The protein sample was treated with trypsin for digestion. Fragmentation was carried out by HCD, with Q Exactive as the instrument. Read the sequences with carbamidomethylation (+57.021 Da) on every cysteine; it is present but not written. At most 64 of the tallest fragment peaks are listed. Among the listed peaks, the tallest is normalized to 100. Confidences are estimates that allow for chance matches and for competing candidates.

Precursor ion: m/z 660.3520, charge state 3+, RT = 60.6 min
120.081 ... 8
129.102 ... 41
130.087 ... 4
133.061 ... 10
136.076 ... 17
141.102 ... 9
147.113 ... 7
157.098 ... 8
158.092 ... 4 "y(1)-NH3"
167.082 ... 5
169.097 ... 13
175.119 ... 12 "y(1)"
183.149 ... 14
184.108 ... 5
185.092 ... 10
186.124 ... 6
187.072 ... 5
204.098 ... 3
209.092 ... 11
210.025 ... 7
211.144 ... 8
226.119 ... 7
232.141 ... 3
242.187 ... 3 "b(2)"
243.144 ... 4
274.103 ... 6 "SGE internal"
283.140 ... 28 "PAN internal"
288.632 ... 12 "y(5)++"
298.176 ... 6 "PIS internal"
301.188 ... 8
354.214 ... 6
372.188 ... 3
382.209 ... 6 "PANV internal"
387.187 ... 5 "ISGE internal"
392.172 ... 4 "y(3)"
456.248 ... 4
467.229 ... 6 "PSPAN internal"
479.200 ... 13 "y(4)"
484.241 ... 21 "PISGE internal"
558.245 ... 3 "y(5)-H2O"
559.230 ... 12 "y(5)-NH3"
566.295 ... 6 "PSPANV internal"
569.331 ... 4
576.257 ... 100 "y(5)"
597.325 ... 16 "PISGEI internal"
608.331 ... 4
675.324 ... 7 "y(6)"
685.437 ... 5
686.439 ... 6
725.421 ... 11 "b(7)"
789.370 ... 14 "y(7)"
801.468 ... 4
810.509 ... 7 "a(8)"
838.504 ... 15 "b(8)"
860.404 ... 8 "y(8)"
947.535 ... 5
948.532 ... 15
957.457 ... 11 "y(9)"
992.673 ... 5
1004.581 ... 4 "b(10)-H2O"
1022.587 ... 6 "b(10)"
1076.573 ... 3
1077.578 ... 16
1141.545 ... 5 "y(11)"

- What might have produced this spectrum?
  KLPISGEIPSPANVPSGCR
Estimated confidence: 0.99

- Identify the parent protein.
  Oligopeptide/dipeptide ABC transporter, ATP-binding protein (TDE_1076, Q73NS6), residues 288 to 306.

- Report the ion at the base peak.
  m/z 576.257, ion y(5), the last 5 residues (PSGCR), charge 1+.